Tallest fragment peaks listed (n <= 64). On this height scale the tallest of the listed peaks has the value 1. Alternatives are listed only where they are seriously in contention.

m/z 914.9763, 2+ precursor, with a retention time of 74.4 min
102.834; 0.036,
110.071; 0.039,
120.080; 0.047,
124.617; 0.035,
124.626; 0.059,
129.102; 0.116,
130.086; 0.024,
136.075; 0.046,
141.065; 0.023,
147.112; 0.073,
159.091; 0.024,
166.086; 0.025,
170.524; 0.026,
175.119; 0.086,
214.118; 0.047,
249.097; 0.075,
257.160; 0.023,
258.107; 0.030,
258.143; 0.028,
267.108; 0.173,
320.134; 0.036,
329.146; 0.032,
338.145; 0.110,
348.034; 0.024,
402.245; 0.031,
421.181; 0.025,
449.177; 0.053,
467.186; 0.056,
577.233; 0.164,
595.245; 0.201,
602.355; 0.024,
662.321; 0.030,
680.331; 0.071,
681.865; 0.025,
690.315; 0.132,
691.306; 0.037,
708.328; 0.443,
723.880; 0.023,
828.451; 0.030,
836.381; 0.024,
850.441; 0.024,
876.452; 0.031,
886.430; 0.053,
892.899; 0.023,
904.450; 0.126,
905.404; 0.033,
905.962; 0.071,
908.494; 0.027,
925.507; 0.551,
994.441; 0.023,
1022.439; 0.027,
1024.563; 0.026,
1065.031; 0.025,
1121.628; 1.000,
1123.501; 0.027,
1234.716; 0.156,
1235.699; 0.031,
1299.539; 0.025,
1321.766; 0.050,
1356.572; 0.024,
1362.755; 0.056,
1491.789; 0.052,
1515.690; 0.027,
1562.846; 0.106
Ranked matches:
1. EHAEQLPVPPESLGGIR, 90%
Modifications: none
Molecular formula: C80H129N23O26
Calculated monoisotopic mass: 1827.9479 Da
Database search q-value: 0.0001
Protein's organism: Marchantia polymorpha
Measured neutral mass: 1827.938 Da
Fragment ions:
- 110.07: Imm-H
- 175.12: y(1)
- 249.10: b(2)-H2O
- 258.11: int. EQ
- 258.14: int. SLG
- 267.11: b(2)
- 320.13: b(3)-H2O
- 329.15: int. AEQ
- 338.15: b(3)
- 402.25: y(4)
- 449.18: b(4)-H2O
- 467.19: b(4)
- 577.23: b(5)-H2O
- 595.25: b(5)
- 602.36: y(6)
- 680.33: a(6)
- 690.32: b(6)-H2O
- 691.31: b(6)-NH3
- 708.33: b(6)
- 828.45: y(8)
- 876.45: a(8)
- 886.43: b(8)-H2O
- 904.45: b(8)
- 905.96: precursor-H2O++
- 925.51: y(9)
- 1024.56: y(10)
- 1121.63: y(11)
- 1234.72: y(12)
- 1362.76: y(13)
- 1562.85: y(15)

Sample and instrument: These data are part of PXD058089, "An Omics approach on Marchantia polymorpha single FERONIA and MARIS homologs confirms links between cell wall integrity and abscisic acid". The analysed material came from Marchantia polymorpha. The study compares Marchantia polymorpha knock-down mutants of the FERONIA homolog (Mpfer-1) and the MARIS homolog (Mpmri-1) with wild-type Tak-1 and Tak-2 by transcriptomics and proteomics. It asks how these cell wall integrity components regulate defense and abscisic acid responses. Digested with trypsin. Fragmentation by HCD; spectra measured on Q Exactive Plus.